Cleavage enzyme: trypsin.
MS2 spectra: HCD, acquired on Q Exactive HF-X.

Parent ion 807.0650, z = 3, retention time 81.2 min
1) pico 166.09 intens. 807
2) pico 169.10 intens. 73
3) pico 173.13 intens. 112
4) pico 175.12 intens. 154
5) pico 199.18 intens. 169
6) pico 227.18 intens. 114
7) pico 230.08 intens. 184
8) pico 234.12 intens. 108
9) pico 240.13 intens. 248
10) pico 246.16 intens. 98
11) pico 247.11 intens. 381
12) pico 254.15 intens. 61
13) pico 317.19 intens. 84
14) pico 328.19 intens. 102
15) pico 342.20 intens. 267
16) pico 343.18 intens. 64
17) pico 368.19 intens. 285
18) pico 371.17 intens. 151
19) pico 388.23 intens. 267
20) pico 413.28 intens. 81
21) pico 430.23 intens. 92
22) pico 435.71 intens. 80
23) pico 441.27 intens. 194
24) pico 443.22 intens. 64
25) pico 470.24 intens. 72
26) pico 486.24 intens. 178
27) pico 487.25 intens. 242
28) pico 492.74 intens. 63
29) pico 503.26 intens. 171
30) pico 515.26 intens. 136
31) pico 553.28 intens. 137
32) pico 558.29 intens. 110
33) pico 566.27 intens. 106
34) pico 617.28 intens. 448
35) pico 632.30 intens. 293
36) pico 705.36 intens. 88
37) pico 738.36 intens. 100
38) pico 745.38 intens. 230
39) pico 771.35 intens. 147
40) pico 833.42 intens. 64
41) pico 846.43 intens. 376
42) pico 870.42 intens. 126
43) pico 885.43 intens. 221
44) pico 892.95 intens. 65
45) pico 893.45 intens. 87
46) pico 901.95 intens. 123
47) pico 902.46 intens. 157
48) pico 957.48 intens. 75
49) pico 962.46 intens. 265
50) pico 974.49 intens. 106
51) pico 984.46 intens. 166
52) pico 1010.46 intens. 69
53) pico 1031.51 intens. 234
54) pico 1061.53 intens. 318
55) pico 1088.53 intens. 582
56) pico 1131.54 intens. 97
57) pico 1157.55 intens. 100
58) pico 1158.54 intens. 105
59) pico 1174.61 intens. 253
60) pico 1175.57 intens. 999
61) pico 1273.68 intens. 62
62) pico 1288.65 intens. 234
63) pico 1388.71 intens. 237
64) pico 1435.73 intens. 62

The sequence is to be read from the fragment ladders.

Precursor neutral mass is 2418.173 Da (m/z 807.0650, charge state 3+).

Starting from water plus a proton (19.018), the y series reads from the C-terminus:
y1 175.12: +156.10 = R
y2 246.16: +71.04 = A
y3 317.19: +71.03 = A
y4 388.23: +71.04 = A
y5 503.26: +115.03 = D
y6 632.30: +129.04 = E
y7 745.38: +113.08 = L/I
y8 846.43: +101.05 = T
y9 974.49: +128.06 = Q
y10 1031.51: +57.02 = G
y11 1088.53: +57.02 = G
y12 1175.57: +87.04 = S
y13 1288.65: +113.08 = L/I
y14 1435.73: +147.08 = F
The last y ion falls 983.45 short of MH+, which corresponds to a stretch of undetermined residues

b fragments, read from the N-terminus, starting with one proton (1.007):
b2 247.11: +246.10 = maybe M(+15.99) + V; order not shown
b(n) 486.24: +239.13 = a stretch of undetermined residues
b(n) 617.28: +131.04 = M
b(n) 771.35: +154.07 = maybe G + P; order not shown
b(n) 870.42: +99.07 = V
b(n) 984.46: +114.04 = N
b(n) 1131.54: +147.08 = F

These steps get as far as <246.10><239.13>M<154.07>VNFLSGGQTLEDAAAR, leaving the gaps open. L = Leu or Ile.

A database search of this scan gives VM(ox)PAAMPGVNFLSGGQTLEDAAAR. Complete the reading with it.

VM(ox) accounts for the 246.10 gap (calc. 246.104).
PAA accounts for the 239.13 gap (calc. 239.127).
PG accounts for the 154.07 gap (calc. 154.074).
Calculated mass 2418.167 Da; observed 2418.173 Da.

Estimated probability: 0.98
Peak identities: PA internal 169.10; y1 175.12; PAA internal 240.13; y2 246.16; b2 247.11; PGV internal 254.15; y3 317.19; PGVN internal 368.19; PAAM internal 371.17; y4 388.23; b5 486.24; y5 503.26; PGVNF internal 515.26; b6-CH4SO 553.28; b6 617.28; y6 632.30; y7 745.38; b8 771.35; y8 846.43; b9 870.42; y18-H2O 2+ 892.95; y18-H2O 2+ 13C 893.45; y18 2+ 901.95; y18 2+ 13C 902.46; y9 974.49; b10 984.46; y10 1031.51; y11 1088.53; b11 1131.54; y12-H2O 1157.55; y12-NH3 1158.54; y12 1175.57; y13 1288.65; y14 1435.73
Probable second peptide in the scan: IIDVLVEQFAGPADK (2+, m/z 807.94): b2 227.18; b3 342.20; y4 430.23; b4 441.27; y5 487.25; y6 558.29; y7 705.36; y8 833.42; y9 962.46; y10 1061.53; y11 1174.61; y12 1273.68; y13 1388.71